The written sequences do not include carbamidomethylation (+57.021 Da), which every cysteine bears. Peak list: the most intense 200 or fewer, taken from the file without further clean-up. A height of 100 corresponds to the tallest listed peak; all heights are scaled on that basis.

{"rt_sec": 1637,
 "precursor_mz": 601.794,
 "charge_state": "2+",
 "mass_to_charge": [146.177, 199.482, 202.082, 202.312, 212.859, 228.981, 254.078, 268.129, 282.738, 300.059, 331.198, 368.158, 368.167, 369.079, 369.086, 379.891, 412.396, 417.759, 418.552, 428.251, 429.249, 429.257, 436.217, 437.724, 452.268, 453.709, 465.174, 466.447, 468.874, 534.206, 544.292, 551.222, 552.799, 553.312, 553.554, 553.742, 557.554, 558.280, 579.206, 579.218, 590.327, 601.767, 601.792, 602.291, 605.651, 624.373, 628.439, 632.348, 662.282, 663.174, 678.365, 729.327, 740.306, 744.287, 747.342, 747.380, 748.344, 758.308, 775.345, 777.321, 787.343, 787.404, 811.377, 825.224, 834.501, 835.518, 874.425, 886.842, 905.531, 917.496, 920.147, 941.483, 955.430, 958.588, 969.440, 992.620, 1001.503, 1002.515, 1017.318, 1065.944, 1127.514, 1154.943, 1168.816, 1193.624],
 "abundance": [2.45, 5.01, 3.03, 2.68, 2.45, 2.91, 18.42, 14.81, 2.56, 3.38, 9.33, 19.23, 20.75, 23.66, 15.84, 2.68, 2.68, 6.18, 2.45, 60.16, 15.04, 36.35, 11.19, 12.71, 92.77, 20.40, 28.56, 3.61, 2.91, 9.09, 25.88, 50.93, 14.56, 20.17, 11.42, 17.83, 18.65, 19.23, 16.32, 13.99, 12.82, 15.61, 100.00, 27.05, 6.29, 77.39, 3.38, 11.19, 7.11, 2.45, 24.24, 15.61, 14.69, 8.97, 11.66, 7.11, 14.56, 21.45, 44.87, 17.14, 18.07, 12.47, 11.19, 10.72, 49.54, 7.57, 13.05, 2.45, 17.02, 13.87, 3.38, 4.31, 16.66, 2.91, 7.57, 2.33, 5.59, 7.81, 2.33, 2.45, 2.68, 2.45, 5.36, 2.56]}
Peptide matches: {"SNS[+79.9663]PLPVPPSK": "firm"}
Molecular formula: C50H84N13O19P; Monoisotopic mass: 1201.5744 Da; Share of listed intensity explained: 52%; Precursor neutral mass: 1201.573 Da
Fragment annotation:
| m/z | ion |
|---|---|
| 601.792 | prec^2+ |
| 452.268 | y9-H3PO4^2+ |
| 624.373 | y6 |
| 428.251 | y4 |
| 551.222 | a5 |
| 834.501 | y8 |
| 775.345 | b7 |
| 429.257 | y4 isotope |
| 602.291 | prec^2+ isotope |
| 369.079 | b3 |
| 758.308 | b7-NH3 |
| 368.158 | b4-H3PO4 |
| 558.280 | y10^2+ |
| 552.799 | prec-H3PO4^2+ |
| 579.218 | b5 |
| 747.342 | a7 |
| 331.198 | y3 |
| 969.440 | b9 |
| 417.759 | y8^2+ |
| 1001.503 | y9 |
| 202.082 | b2 |

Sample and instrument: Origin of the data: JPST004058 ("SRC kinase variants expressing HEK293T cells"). Derived from Homo sapiens. Conditions of this sample: strain: HEK293T; material: cell lysate; extract: TiO2 phosphopeptide enrichment. Proteolytic enzyme: trypsin.